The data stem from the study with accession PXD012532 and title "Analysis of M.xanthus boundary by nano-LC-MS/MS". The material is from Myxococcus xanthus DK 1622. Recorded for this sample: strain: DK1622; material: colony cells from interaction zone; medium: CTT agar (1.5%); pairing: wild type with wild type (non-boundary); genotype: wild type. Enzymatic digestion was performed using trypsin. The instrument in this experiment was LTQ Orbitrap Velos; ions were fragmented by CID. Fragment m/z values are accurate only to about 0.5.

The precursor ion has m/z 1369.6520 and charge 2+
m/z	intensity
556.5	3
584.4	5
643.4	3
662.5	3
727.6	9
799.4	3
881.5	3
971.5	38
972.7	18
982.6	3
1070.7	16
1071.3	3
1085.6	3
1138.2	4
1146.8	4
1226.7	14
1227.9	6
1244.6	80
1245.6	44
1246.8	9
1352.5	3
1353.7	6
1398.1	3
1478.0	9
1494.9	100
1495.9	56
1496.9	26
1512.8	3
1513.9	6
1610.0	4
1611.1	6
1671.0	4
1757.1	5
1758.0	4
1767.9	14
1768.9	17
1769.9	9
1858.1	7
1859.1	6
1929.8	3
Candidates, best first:
1. SIMDHPEATFDPGNGVVPFPNDLLR (very likely, 90%)
PTMs: none
Elemental formula: C122H184N32O38S
Intensity explained: 80%
Backbone bonds with an ion: 10 of 24
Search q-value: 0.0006
Residues the ladder does not order: S1-D4, P6-A8, P12-N14, G15-V16, P18-F19, P20-R25
Peak annotations: a5 556.5 | b5 584.4 | y6 727.6 | b8 881.5 | y8 971.5 | b9 982.6 | y9 1070.7 | y21 2+ 1146.8 | y11 1226.7 | y11 iso1 1227.9 | b11 1244.6 | b11 iso1 1245.6 | y14-NH3 1478.0 | y14 1494.9 | y14 iso1 1495.9 | b14 1512.8 | y15 1610.0 | y16 1757.1 | y16 iso1 1758.0 | b17 1767.9 | b17 iso1 1768.9 | y17 1858.1 | y17 iso1 1859.1